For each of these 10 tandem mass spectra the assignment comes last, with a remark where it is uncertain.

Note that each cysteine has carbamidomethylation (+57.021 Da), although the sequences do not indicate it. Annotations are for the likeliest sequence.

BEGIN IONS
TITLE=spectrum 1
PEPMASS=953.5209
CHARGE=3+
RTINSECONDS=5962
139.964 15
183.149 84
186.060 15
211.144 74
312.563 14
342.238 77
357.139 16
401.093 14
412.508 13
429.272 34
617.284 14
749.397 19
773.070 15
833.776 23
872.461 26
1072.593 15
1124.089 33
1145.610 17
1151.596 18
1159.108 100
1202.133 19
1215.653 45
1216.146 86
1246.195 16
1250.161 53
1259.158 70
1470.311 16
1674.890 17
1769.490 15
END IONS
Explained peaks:
183.149,int(PI-CO)
211.144,int(PI)
342.238,y(3)
357.139,b(4)-H2O
429.272,y(4)
617.284,b(6)
1159.108,b(21)++
1215.653,b(22)++
1216.146,b(22)++ 13C
1250.161,b(23)-H2O++
1259.158,b(23)++
Top candidate: DTASLELLKEYKTERPVNSAALSPIL (tentative, 60%)

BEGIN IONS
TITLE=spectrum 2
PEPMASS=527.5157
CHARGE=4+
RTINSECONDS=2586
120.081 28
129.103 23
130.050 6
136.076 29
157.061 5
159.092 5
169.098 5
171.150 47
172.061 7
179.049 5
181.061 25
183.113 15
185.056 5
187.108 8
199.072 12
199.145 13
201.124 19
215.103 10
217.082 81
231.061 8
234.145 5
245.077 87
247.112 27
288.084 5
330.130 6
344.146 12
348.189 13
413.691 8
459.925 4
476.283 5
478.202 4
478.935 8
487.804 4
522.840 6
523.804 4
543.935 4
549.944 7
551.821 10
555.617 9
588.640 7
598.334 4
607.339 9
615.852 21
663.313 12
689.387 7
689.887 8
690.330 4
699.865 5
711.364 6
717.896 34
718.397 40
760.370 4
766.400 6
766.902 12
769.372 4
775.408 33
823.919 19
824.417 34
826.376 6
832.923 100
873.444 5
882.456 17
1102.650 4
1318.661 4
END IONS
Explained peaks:
120.081,imm F
129.103,y(1)-H2O
171.150,int(VV-CO)
187.108,int(VD-CO)
199.145,int(VV)
215.103,int(VD)
217.082,a(2)
231.061,int(DD)
234.145,y(2)
245.077,b(2)
288.084,int(DDG)
330.130,int(VDD)
344.146,b(3)
348.189,y(3)
459.925,y(11)+++
476.283,y(4)
478.935,y(12)+++
551.821,y(9)++
555.617,y(14)+++
588.640,y(15)+++
607.339,y(10)-NH3++
615.852,y(10)++
689.387,y(11)++
689.887,y(11)++ 13C
717.896,y(12)++
718.397,y(12)++ 13C
766.400,y(13)-H2O++
766.902,y(13)-NH3++
775.408,y(13)++
823.919,y(14)-H2O++
824.417,y(14)-NH3++
832.923,y(14)++
873.444,y(15)-H2O++
882.456,y(15)++
Top candidate: DEVVDDGFQEVRNKKNSK (firm, 99%)

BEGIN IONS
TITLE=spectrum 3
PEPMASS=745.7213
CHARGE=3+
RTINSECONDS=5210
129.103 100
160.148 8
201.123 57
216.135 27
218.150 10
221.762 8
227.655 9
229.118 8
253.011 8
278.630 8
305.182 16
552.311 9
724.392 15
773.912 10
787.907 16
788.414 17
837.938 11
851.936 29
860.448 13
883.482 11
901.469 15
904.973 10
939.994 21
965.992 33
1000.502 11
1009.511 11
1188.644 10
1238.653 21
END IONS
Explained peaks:
201.123,a(2)
216.135,int(SK)
218.150,y(2)
229.118,b(2)
305.182,y(3)
787.907,b(14)++
788.414,b(14)++ 13C
851.936,b(15)++
860.448,y(8)
901.469,b(16)++
939.994,y(17)++
965.992,b(17)++
1000.502,b(18)-H2O++
1009.511,b(18)++
1238.653,b(11)
Top candidate: DLQNEVQRLAAHAQQVESKA (good, 90%)

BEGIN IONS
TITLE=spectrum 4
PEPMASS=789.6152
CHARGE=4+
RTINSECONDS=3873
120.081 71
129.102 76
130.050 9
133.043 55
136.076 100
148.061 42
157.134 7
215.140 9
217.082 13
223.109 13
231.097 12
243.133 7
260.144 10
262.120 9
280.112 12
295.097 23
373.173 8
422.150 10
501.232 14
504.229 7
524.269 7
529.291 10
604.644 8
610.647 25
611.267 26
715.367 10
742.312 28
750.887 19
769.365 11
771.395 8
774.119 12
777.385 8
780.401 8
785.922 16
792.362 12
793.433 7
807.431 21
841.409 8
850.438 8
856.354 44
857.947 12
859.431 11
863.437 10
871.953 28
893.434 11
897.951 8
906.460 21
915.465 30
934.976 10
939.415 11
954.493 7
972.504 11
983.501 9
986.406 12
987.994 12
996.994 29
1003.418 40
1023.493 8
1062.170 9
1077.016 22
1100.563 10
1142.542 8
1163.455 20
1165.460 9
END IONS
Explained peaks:
120.081,imm F
130.050,y(1)-H2O
133.043,imm C(cam)
136.076,imm Y
148.061,y(1)
215.140,int(TI)
217.082,a(2)
231.097,y(2)-CH4SO
243.133,int(LE)
260.144,int(MK)
262.120,int(FN)
295.097,y(2)
373.173,b(3)
422.150,int(CFN)
501.232,b(4)
610.647,b(16)+++
611.267,y(5)
715.367,b(12)++
742.312,y(6)
750.887,b(13)++
792.362,y(7)-CH4SO
807.431,b(14)++
841.409,b(7)-H2O
856.354,y(7)
863.437,b(15)-NH3++
871.953,b(15)++
906.460,b(16)-H2O++
915.465,b(16)++
954.493,b(8)-H2O
972.504,b(8)
986.406,y(8)-NH3
987.994,b(17)-H2O++
996.994,b(17)++
1003.418,y(8)
1077.016,b(18)++
1100.563,b(9)
1163.455,y(9)
Top candidate: DEKQKETIQSKNALESYCFNMKSTM(+15.99)E (firm, 99%)

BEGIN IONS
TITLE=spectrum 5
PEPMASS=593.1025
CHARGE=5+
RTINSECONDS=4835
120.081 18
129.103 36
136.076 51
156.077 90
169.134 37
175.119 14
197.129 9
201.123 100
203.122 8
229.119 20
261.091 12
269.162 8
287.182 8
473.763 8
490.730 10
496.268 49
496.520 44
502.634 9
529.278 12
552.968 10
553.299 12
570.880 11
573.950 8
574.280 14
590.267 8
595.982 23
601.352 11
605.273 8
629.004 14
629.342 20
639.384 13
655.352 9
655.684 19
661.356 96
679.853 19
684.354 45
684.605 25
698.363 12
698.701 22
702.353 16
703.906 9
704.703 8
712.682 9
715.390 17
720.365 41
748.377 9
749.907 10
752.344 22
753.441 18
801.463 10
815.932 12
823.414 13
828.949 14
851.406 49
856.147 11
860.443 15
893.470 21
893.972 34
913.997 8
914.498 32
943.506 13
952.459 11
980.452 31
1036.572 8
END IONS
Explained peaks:
120.081,imm F
156.077,y(1)
169.134,int(PV-CO)
197.129,int(PV)
201.123,a(2)
229.119,b(2)
261.091,int(ME)
269.162,y(2)
490.730,b(8)++
529.278,y(9)++
552.968,y(14)+++
553.299,y(14)+++ 13C
595.982,y(15)+++
629.004,y(16)+++
629.342,y(16)+++ 13C
661.356,y(17)+++
702.353,b(6)-H2O
720.365,b(6)
823.414,a(7)
828.949,y(14)++
851.406,b(7)
893.470,y(15)++
893.972,y(15)++ 13C
952.459,a(8)
980.452,b(8)
Top candidate: DLFRSTMEPVEKSLRDAKMDKSQIH (good, 90%)

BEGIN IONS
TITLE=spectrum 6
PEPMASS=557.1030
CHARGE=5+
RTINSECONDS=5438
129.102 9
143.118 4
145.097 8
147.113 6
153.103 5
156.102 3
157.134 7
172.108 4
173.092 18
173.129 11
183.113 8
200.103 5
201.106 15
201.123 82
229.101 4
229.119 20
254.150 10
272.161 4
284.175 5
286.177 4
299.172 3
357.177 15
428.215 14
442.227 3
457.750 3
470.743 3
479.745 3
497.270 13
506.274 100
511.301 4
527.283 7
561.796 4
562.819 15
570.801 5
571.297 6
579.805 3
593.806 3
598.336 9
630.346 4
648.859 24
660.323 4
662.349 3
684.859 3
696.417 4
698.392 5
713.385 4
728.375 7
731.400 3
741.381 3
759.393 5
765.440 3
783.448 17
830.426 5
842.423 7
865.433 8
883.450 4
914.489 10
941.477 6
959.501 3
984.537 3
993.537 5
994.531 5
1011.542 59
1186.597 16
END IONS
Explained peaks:
129.102,y(1)-H2O
145.097,int(TA-CO)
147.113,y(1)
172.108,int(QA-CO)
173.092,int(TA)
200.103,int(QA)
201.106,int(PM-CO)
201.123,a(2)
229.101,int(PM)
229.119,b(2)
254.150,int(VTA-H2O)
272.161,int(VTA)
284.175,y(2)
286.177,int(TAI)
299.172,int(QAV)
357.177,b(3)
428.215,b(4)
457.750,y(8)++
497.270,y(9)-H2O++
506.274,y(9)++
511.301,y(4)
527.283,b(5)
562.819,y(10)++
593.806,b(11)++
598.336,y(11)++
648.859,y(12)++
684.859,b(13)-H2O++
696.417,y(6)
698.392,y(13)++
765.440,y(7)-H2O
783.448,y(7)
914.489,y(8)
984.537,b(9)
993.537,y(9)-H2O
1011.542,y(9)
1186.597,b(11)
Top candidate: DIQAVESKLSDVTVTAIPMSGKNIHK (firm, 99%)

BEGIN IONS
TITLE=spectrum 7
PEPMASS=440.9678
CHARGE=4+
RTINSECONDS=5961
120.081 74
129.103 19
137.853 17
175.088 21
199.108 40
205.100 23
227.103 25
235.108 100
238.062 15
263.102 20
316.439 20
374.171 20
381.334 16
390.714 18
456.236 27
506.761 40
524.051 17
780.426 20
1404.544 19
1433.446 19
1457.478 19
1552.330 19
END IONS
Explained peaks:
120.081,imm F
129.103,y(1)-H2O
199.108,int(PE-CO)
227.103,int(PE)
235.108,a(2)
263.102,b(2)
374.171,int(FPE)
390.714,y(6)++
456.236,y(7)++
506.761,y(8)++
780.426,y(6)
Top candidate: DFPEFLTMMARKM(+15.99)K (fair, 65%); DFPEFLTMM(+15.99)ARKMK (speculative, 25%)

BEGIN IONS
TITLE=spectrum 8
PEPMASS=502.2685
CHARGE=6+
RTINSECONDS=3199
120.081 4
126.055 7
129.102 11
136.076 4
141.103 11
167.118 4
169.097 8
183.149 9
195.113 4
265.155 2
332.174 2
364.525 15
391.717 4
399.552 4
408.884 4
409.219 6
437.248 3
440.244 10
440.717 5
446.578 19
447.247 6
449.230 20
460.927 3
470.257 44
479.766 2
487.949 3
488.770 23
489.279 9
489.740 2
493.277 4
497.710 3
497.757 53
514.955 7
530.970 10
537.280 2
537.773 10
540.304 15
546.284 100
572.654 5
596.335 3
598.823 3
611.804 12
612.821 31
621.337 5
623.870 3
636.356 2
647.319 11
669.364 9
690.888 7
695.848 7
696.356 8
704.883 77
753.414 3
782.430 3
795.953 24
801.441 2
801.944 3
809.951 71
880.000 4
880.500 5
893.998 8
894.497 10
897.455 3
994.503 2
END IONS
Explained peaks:
141.103,int(AP-CO)
167.118,int(PP-CO)
169.097,int(AP)
195.113,int(PP)
332.174,y(8)+++
364.525,y(9)+++
408.884,b(10)+++
440.244,y(23)^6
440.717,y(7)-NH3++
446.578,b(11)+++
449.230,y(7)++
470.257,b(12)+++
497.757,y(8)++
537.280,y(9)-H2O++
537.773,y(9)-NH3++
540.304,b(14)+++
546.284,y(9)++
572.654,b(15)+++
596.335,b(16)+++
611.804,y(10)++
612.821,b(10)++
636.356,int(PPERR)
647.319,y(11)++
669.364,b(11)++
695.848,y(12)++
704.883,b(12)++
753.414,b(13)++
801.441,b(14)-NH3++
801.944,b(14)-NH3++ 13C
809.951,b(14)++
893.998,b(16)++
894.497,b(16)++ 13C
897.455,y(7)
994.503,y(8)
Top candidate: DKEHRAPRPHLAPLPAMPPPPERRQD (good, 90%)

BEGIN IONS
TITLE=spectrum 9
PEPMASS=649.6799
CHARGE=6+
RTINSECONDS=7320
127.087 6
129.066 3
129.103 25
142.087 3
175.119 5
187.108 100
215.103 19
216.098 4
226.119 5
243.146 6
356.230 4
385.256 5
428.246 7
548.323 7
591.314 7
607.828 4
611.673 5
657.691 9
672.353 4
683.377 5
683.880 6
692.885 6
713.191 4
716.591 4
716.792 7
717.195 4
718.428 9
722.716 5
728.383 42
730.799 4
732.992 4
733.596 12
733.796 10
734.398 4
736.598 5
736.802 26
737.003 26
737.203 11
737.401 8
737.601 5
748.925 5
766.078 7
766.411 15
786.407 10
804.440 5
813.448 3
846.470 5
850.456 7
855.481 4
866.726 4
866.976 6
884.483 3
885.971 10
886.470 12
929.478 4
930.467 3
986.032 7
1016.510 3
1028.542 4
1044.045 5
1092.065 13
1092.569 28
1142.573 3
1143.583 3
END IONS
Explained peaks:
175.119,y(1)
187.108,a(2)
215.103,b(2)
216.098,int(TN)
243.146,int(NK)
356.230,int(NKL)
385.256,y(3)
428.246,y(7)++
548.323,y(4)
607.828,y(10)++
657.691,y(17)+++
672.353,y(11)++
718.428,y(6)
728.383,y(19)+++
766.078,y(20)+++
766.411,y(20)+++ 13C
786.407,y(13)++
846.470,y(22)+++
850.456,y(14)++
855.481,y(7)
884.483,y(23)+++
885.971,y(15)++
886.470,y(15)++ 13C
986.032,y(17)++
1092.065,y(19)++
1092.569,y(19)++ 13C
Top candidate: DVTNSELREVVNKLIPDSIAKDIEKACHGIYPLR (firm, 99%)

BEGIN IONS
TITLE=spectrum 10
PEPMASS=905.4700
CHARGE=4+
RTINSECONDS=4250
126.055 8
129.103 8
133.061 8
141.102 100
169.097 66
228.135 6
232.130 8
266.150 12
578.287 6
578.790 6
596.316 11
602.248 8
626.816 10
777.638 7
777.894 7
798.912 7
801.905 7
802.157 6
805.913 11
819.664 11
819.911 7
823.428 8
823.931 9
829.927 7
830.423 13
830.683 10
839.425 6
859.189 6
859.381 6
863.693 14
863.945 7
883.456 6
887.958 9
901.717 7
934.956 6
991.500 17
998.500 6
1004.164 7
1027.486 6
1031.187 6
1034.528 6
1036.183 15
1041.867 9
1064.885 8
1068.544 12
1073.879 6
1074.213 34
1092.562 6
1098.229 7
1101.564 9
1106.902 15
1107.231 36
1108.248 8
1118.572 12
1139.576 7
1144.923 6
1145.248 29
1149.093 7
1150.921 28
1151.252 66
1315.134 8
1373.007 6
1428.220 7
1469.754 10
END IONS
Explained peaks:
133.061,y(1)
141.102,a(2)
169.097,b(2)
232.130,y(2)
266.150,b(3)
596.316,y(5)
602.248,int(PPEYD)
626.816,b(11)++
1118.572,y(30)+++
1150.921,y(31)+++
1151.252,y(31)+++ 13C
1469.754,y(13)
Top candidate: APPPEYDKEPKAPDKSATNISTEDSKLIHNLVN (good, 90%)

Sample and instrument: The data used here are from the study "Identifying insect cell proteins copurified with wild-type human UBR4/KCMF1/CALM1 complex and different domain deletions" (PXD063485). Source species: Trichoplusia ni. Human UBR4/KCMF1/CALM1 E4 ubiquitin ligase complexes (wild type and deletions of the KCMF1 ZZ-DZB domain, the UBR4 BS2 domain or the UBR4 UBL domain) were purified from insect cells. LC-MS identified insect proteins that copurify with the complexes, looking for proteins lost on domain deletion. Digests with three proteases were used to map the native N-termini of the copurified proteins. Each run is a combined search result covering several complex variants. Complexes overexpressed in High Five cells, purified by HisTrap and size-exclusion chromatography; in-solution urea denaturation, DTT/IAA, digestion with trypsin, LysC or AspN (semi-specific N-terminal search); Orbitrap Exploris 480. Conditions of this sample: strain: High Five cells; material: purified recombinant human UBR4/KCMF1/CALM1 complex with copurified insect proteins; extract: HisTrap affinity and size-exclusion purification. Digest: Asp-N. Spectra from Orbitrap Exploris 480, fragmentation method HCD.